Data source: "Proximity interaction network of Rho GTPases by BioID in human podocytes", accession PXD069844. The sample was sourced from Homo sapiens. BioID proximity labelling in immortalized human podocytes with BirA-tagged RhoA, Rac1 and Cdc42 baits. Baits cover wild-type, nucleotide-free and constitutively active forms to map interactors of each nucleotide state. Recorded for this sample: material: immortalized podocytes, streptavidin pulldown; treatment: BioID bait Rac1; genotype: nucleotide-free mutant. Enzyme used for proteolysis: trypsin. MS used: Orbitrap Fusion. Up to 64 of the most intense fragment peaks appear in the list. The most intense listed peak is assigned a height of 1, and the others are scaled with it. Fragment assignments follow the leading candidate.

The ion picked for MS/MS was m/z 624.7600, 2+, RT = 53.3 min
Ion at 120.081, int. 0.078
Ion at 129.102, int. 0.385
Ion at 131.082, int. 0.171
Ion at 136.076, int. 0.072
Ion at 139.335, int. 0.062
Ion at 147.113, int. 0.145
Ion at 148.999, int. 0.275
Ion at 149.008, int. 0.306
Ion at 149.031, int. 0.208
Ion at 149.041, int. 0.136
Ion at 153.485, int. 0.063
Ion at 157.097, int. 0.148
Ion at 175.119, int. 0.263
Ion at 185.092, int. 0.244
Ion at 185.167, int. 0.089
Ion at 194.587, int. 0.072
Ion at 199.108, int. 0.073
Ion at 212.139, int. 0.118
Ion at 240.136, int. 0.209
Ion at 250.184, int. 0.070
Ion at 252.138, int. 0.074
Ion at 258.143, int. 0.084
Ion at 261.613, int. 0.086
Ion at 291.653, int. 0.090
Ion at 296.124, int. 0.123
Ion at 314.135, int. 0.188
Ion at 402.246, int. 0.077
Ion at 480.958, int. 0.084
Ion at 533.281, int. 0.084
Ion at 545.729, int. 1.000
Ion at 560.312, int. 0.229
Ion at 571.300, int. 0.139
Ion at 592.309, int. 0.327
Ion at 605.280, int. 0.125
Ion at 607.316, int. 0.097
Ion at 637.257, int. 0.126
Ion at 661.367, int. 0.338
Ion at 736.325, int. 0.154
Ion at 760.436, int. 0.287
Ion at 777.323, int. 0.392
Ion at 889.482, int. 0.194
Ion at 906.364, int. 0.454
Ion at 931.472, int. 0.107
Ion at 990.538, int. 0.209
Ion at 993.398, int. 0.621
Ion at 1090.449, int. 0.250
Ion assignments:
175.119: y1 +R
777.323: y6
906.364: y7 +E
993.398: y8 +S
1090.449: y9 +P
545.729: y9++
131.082: a2
296.124: int(PSE-H2O)
314.135: int(PSE)
Candidate sequences: {"SAPSEGDEWDR": 0.99}
Mods: none; Elemental formula: C51H73N15O22; Calculated mass: 1247.5055 Da; Precursor mass error: -0.0 ppm; Cleavages seen: 5 of 10; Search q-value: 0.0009; From protein: Cerebral cavernous malformations 2 protein (CCM2, Q9BSQ5); Protein positions: 413-423; Precursor neutral mass: 1247.505 Da; Order not fixed by the main ion series: S1-A2, G6-D10